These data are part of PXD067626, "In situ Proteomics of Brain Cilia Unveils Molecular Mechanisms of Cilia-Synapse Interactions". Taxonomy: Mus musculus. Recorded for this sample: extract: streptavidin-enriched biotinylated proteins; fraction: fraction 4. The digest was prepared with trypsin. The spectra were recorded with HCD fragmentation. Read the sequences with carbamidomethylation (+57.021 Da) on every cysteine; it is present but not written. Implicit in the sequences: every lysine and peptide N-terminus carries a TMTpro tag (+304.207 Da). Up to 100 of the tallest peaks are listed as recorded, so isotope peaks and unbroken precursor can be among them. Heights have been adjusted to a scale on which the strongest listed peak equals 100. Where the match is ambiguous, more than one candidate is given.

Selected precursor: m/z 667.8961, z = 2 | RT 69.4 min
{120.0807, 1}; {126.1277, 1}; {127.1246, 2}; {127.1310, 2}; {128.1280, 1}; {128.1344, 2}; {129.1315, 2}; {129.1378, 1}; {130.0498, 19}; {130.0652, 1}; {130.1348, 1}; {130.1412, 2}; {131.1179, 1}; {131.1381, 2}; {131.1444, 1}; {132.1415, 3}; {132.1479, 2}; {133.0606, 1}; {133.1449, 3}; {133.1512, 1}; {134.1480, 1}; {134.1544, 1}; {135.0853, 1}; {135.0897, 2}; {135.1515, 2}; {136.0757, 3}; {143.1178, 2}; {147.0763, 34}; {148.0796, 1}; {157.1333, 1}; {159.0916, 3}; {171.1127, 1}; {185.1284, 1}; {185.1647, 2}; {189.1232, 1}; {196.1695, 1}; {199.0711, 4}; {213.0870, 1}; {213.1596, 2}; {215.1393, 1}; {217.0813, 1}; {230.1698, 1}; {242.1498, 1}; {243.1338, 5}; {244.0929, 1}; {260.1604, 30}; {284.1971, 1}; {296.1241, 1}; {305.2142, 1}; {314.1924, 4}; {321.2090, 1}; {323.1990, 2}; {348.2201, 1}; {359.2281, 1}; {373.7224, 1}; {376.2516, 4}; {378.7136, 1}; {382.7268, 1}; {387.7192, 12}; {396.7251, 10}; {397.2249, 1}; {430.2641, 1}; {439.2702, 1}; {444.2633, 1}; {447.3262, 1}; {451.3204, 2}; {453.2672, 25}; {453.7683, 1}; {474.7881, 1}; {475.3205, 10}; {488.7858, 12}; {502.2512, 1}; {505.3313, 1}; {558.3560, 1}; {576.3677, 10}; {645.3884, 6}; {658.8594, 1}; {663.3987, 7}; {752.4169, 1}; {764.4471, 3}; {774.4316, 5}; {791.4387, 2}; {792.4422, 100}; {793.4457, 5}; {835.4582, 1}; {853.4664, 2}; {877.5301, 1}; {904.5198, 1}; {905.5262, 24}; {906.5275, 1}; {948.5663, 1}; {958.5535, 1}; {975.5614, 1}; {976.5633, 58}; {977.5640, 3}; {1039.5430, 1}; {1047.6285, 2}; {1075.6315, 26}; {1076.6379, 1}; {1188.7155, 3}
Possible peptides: {"AVTSEIAVLQ": "99%"}
Theoretical neutral mass: 1333.7778 Da | Mass error: -0.1 ppm | Bond coverage: 9 of 9 | Protein match: Dolichyl-diphosphooligosaccharide--protein glycosyltransferase subunit 1 (Rpn1, Q91YQ5) | Organism: Mus musculus | Specificity: one end was not made by the enzyme | Order not shown by the fragments: none
Marked peaks: 126.1277 (reporter); 127.1246 (reporter); 127.1310 (reporter); 128.1280 (reporter); 128.1344 (reporter); 129.1315 (reporter); 129.1378 (reporter); 130.1348 (reporter); 130.1412 (reporter); 131.1381 (reporter); 131.1444 (reporter); 132.1415 (reporter); 132.1479 (reporter); 133.1449 (reporter); 133.1512 (reporter); 134.1480 (reporter); 134.1544 (reporter); 135.1515 (reporter); 143.1178 (AV-CO internal); 147.0763 (y1); 148.0796 (y1 isotope); 157.1333 (IA-CO internal); 171.1127 (AV internal); 185.1284 (IA internal); 185.1647 (VL-CO internal); 199.0711 (SE-H2O internal); 213.1596 (VL internal); 217.0813 (SE internal); 242.1498 (y2-H2O); 243.1338 (y2-NH3); 260.1604 (y2); 284.1971 (IAV internal); 305.2142 (cleaved tag); 359.2281 (y3); 376.2516 (b1); 430.2641 (y4); 447.3262 (a2); 475.3205 (b2); 558.3560 (b3-H2O); 576.3677 (b3); 645.3884 (b4-H2O); 663.3987 (b4); 764.4471 (a5); 774.4316 (b5-H2O); 792.4422 (b5); 793.4457 (b5 isotope); 877.5301 (a6); 905.5262 (b6); 906.5275 (b6 isotope); 948.5663 (a7); 958.5535 (b7-H2O); 976.5633 (b7); 977.5640 (b7 isotope); 1075.6315 (b8); 1076.6379 (b8 isotope); 1188.7155 (b9)